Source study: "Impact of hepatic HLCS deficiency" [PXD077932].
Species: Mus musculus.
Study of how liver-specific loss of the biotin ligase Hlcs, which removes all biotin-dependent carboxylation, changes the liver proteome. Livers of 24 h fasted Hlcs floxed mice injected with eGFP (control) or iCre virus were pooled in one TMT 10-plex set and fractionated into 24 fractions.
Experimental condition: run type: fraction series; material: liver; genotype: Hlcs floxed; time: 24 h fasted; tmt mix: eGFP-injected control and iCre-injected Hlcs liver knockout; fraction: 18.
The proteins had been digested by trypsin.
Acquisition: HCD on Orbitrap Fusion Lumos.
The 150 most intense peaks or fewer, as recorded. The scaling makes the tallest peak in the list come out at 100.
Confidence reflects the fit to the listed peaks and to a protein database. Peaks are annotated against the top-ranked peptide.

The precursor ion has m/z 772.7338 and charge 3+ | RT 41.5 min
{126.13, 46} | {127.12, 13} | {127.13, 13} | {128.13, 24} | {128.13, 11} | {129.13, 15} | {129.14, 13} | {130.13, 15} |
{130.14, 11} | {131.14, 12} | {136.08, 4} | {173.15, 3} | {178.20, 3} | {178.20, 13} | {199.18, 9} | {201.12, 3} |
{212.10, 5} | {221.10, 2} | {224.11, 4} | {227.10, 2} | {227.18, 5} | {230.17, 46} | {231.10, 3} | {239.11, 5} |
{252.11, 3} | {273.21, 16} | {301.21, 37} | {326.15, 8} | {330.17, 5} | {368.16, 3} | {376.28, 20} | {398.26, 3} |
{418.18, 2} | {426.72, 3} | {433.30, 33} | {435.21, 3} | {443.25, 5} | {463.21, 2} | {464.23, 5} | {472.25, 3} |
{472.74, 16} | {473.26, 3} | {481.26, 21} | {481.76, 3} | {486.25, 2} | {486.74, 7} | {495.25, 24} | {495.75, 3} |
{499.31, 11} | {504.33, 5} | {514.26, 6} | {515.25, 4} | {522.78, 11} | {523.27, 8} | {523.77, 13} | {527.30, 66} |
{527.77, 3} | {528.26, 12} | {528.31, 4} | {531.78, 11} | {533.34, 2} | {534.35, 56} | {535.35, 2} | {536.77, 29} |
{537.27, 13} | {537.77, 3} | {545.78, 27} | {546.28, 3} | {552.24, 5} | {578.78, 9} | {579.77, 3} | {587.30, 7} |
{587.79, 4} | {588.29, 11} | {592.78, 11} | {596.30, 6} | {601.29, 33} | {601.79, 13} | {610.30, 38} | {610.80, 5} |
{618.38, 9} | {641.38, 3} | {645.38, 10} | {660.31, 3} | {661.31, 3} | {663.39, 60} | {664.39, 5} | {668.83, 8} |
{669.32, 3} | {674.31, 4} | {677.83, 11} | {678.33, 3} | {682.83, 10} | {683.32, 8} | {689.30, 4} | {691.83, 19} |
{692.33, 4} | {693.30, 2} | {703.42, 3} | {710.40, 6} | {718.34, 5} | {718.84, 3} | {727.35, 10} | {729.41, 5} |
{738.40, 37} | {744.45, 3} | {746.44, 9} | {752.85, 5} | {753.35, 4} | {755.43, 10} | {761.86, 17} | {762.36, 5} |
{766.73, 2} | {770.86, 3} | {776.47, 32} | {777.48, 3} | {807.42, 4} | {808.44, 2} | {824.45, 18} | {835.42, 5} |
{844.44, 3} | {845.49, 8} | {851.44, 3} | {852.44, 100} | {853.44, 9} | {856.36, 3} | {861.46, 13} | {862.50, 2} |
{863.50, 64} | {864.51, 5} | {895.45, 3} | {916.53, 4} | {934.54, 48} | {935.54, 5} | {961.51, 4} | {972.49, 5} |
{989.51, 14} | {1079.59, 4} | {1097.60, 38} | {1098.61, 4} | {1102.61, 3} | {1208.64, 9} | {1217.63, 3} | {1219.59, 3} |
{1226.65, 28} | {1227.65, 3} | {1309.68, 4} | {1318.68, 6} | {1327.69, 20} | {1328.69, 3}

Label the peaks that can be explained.
y1	376.28
y2	433.30
y3	534.35
y4	663.39
y5	776.47
y6	863.50
y7	934.54
y8	1097.60
y9	1226.65
y10	1327.69
y14^2	895.45
b1	301.21
b2	398.26
b3	527.30
b5	738.40
b6	852.44
b7^2	495.25
b8^2	545.78
b9	1219.59
b9^2	610.30
b10^2	691.83
b11^2	727.35
b12^2	770.86
y4-H2O	645.38
y6-H2O	845.49
y7-H2O	916.53
y8-H2O	1079.59
y9-H2O	1208.64
y10-H2O	1309.68
b6-NH3	835.42
b7-H2O^2	486.25
b7-NH3^2	486.74
b8-H2O^2	536.77
b8-NH3^2	537.27
b9-H2O^2	601.29
b9-NH3^2	601.79
b10-H2O^2	682.83
b10-NH3^2	683.32
b11-H2O^2	718.34
b12-H2O^2	761.86
a1	273.21
a3	499.31
a5	710.40
a6	824.45
parent-H2O^3	766.73
SI internal	201.12
PN internal	212.10
HT-H2O internal	221.10
NH-CO internal	224.11
PE internal	227.10
TE internal	231.10
HT internal	239.11
NH internal	252.11
PNN internal	326.15
SIE internal	330.17
HTE internal	368.16
PNNH internal	463.21
PEPNN internal	552.24
PEPNNH internal	689.30
PNNHTE internal	693.30
Imm-Y	136.08
whole tag	230.17
reporter ion	126.13
reporter ion	127.12
reporter ion	127.13
reporter ion	128.13
reporter ion	128.13
reporter ion	129.13
reporter ion	129.14
reporter ion	130.13
reporter ion	130.14
reporter ion	131.14
b7^2+i	495.75
b3+i	528.31
y3+i	535.35
b8-NH3^2+i	537.77
b8^2+i	546.28
b9^2+i	610.80
y4+i	664.39
b10^2+i	692.33
b11-H2O^2+i	718.84
b12-H2O^2+i	762.36
y5+i	777.48
b6+i	853.44
y6+i	864.51
y7+i	935.54
y8+i	1098.61
y9+i	1227.65
y10+i	1328.69

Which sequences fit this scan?
* [TMT6plex]-APEPNNHTEYASIETGK[TMT6plex] (prob. 0.99)

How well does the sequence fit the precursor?
Referenced to the computed m/z of 772.7339, the error is -0.2 ppm.